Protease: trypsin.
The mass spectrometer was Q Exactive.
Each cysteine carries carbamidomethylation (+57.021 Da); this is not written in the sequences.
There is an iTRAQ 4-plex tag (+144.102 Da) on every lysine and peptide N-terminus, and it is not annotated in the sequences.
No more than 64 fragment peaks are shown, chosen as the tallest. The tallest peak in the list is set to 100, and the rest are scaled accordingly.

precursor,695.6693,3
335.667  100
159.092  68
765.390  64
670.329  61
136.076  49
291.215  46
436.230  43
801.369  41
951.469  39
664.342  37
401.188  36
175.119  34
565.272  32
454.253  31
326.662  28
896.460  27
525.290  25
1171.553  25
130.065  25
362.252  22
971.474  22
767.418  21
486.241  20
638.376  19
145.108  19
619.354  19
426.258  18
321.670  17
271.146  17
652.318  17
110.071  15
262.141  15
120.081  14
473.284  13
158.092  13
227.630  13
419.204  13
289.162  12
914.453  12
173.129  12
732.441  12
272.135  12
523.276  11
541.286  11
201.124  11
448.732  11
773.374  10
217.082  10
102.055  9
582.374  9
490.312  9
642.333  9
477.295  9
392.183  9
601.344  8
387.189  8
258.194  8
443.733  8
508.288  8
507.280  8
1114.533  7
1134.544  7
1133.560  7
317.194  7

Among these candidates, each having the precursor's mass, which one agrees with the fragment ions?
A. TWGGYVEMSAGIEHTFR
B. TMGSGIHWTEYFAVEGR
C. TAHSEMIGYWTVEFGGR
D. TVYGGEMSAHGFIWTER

C fits best. A count of matched b and y ions gives 1 for A, 1 for B, 22 for C and 2 for D.

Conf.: almost certain
Ion assignments: 335.67 b5^2 | 159.09 imm(W) | 765.39 y7 | 670.33 b5 | 136.08 imm(Y) | 436.23 y4 | 801.37 b6 | 951.47 y8 | 664.34 y6 | 401.19 b6^2 | 175.12 y1 | 565.27 y5 | 454.25 b3 | 326.66 b5-18^2 | 1171.55 y10 | 971.47 b8 | 486.24 b8^2 | 145.11 cleaved tag | 426.26 a3 | 271.15 b4^2 | 652.32 b5-18 | 110.07 imm(H) | 262.14 b4-18^2 | 120.08 imm(F) | 158.09 y1-17 | 227.63 b3^2 | 419.20 y4-17 | 289.16 y3 | 914.45 b7 | 173.13 internal-TV-28 | 272.14 y3-17 | 523.28 b4-18 | 541.29 b4 | 201.12 internal-TV | 773.37 a6 | 217.08 internal-SE | 102.06 imm(E) | 642.33 a5 | 392.18 b6-18^2 | 1114.53 y9 | 1134.54 b9 | 317.19 b2